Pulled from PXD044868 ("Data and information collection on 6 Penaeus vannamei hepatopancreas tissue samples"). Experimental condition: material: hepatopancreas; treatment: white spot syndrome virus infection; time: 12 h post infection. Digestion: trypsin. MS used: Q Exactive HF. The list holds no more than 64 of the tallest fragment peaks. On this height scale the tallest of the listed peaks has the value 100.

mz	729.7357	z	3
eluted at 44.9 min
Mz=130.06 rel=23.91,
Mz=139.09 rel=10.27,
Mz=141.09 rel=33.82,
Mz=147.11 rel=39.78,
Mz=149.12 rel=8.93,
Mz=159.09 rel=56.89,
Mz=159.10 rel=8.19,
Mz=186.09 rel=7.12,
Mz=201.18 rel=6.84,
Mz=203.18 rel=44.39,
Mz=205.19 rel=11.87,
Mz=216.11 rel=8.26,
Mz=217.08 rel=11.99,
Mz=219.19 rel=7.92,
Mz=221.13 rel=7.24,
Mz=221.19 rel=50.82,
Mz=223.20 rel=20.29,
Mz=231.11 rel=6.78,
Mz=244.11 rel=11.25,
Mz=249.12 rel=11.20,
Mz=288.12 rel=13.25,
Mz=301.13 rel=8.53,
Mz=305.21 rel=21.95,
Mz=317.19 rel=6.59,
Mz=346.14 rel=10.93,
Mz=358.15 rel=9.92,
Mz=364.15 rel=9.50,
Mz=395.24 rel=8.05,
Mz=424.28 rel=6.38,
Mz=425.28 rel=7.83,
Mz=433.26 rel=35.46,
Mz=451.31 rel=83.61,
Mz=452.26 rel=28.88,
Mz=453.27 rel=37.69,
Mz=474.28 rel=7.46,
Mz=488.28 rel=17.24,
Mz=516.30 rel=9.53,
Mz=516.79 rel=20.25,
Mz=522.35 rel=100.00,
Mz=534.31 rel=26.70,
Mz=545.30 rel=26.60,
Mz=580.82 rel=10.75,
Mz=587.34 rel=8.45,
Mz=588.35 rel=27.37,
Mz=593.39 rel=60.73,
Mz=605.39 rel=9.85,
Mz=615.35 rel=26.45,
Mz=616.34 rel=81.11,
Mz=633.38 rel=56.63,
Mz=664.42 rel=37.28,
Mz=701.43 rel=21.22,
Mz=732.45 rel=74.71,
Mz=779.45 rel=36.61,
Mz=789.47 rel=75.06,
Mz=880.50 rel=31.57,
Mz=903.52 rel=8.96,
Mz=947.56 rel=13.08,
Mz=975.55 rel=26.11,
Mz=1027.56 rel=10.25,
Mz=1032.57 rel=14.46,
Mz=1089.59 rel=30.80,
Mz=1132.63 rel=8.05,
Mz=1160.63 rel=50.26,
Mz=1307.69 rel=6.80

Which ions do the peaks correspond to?
y1 at 451.31 | y2 at 522.35 | y3 at 593.39 | y4 at 664.42 | y5 at 779.45 | y6 at 880.50 | y7 at 1027.56 | b1 at 433.26 | b2 at 534.31 | b3 at 633.38 | b4 at 732.45 | b5 at 789.47 | b6 at 975.55 | b7 at 1032.57 | b8 at 1089.59 | b9 at 1160.63 | b10 at 1307.69 | b2-H2O at 516.30 | a3 at 605.39 | a6 at 947.56 | a9 at 1132.63 | int(GW-CO) at 216.11 | int(TD) at 217.08 | int(FT-CO) at 221.13 | int(FT-H2O) at 231.11 | int(GW) at 244.11 | int(FT) at 249.12 | int(TDA) at 288.12 | int(GWG) at 301.13 | int(GWGG) at 358.15 | W immonium at 159.09

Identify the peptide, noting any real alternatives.
(+304.21)-QTVVGWGGAFTDAAAK(+304.21)
ID confidence: near certain

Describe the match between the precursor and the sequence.
The error is -4.2 ppm, given a calculated m/z of 729.7388.

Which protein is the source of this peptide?
Glucosylceramidase (C7M84_005259, A0A423TIA5), residues 102 to 117; the same sequence is also encoded elsewhere (other genes: 1).

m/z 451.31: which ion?
m/z 451.31 is labelled y1, which refers to the last residue (K), charge 1+.

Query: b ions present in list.
b1, b2, b3, b4, b5, b6, b7, b8, b9 and b10.